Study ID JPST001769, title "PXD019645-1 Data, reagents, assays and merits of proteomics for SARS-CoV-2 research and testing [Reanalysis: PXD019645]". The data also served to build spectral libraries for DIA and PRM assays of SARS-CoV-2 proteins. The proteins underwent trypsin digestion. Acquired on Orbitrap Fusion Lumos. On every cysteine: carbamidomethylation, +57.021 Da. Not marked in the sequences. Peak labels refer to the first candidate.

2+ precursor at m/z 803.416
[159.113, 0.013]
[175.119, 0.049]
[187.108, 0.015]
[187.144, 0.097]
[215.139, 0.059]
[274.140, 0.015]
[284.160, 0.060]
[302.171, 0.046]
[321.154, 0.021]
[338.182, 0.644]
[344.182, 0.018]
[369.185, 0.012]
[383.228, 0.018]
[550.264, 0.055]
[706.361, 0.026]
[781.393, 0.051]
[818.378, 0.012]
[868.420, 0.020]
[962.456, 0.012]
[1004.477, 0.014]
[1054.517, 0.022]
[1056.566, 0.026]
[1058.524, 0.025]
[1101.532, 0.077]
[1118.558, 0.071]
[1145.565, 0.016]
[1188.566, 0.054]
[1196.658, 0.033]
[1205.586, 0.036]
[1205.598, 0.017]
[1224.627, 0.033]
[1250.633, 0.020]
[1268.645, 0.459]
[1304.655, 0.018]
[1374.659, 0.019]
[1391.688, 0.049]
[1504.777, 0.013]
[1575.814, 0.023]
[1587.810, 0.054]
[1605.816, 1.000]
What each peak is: y1 +R at 175.119, y2 +Y at 338.182, y4 +PD at 550.264, y5 +R at 706.361, y9 at 1118.558, y10 +S at 1205.586, y11 +V at 1304.655, y12 +S at 1391.688, y13 +L at 1504.777, b2 +TL at 215.139, b3 +S at 302.171, b10 at 1056.566, b12 +PD at 1268.645, y2-NH3 at 321.154, y6-NH3 at 818.378, y8-NH3 at 1004.477, y9-NH3 at 1101.532, y10-NH3 at 1188.566, y12-NH3 at 1374.659, b3-H2O at 284.160, b4-H2O at 383.228, b12-H2O at 1250.633, a2 at 187.144, p at 1605.816, SV-CO internal at 159.113, SV internal at 187.108, SVS internal at 274.140, RPD internal at 369.185
Ranking:
  TLSVSPSVERPDYR - high, 99%
Theoretical neutral mass: 1604.8158 Da | Intensity explained: 90% | Backbone bonds with an ion: 9 of 13 | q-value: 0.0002 | Precursor neutral mass: 1604.817 Da